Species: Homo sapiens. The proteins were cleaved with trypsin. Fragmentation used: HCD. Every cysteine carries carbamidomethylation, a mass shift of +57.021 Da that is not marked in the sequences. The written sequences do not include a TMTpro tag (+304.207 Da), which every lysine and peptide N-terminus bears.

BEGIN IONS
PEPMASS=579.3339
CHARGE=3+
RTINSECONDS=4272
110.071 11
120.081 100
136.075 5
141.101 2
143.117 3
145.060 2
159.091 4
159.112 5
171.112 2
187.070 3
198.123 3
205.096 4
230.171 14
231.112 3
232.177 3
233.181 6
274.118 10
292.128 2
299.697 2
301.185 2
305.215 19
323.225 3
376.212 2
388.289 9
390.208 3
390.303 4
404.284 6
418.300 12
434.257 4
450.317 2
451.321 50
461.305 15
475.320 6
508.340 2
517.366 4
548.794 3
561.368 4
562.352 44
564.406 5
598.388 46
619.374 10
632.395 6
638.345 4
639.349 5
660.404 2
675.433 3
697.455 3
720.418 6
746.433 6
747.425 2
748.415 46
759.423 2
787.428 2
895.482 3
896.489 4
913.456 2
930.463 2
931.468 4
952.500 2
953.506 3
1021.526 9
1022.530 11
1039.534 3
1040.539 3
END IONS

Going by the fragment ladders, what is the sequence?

The precursor at m/z 579.3339, charge 3+, has a neutral mass of 1734.980 Da.

Take water plus a proton (19.018) as the start and read the y series from the C-terminus:
y1 451.321: +432.303 = K(+304.21)
y2 598.388: +147.067 = F
y3 697.455: +99.067 = V
Gap between the last y ion and the whole peptide (MH+): 1038.53 = a stretch of undetermined residues

Start at 1.007 (a proton) and follow the b series from the N-terminus:
b1 418.300: +417.293 = L/I with the terminal +304.21
b2 475.320: +57.020 = G
b3 562.352: +87.032 = S
b4 619.374: +57.022 = G
b5 748.415: +129.041 = E
b6 895.482: +147.067 = F
b7 952.500: +57.018 = G
b8 1039.534: +87.034 = S
Last b ion to whole peptide (MH+, less water): 678.44 = a stretch of undetermined residues

For the matched peptide, IGSGEFGSVFK, the calculated mass is 1734.980 Da. Telling L from I takes more than these masses.

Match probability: 99%
Ion assignments: immonium F = 120.08; internal GS = 145.06; internal GE = 187.07; internal FG = 205.10; internal FGS-H2O = 274.12; internal FGS = 292.13; y2++ = 299.70; whole tag = 305.22; a1 = 390.30; b1 = 418.30; y1 = 451.32; b2 = 475.32; b3 = 562.35; y2 = 598.39; b4 = 619.37; y3 = 697.46; a5 = 720.42; b5 = 748.42; b6 = 895.48; b7 = 952.50; b7 isotope = 953.51; b8-H2O = 1021.53; b8-H2O isotope = 1022.53; b8 = 1039.53; b8 isotope = 1040.54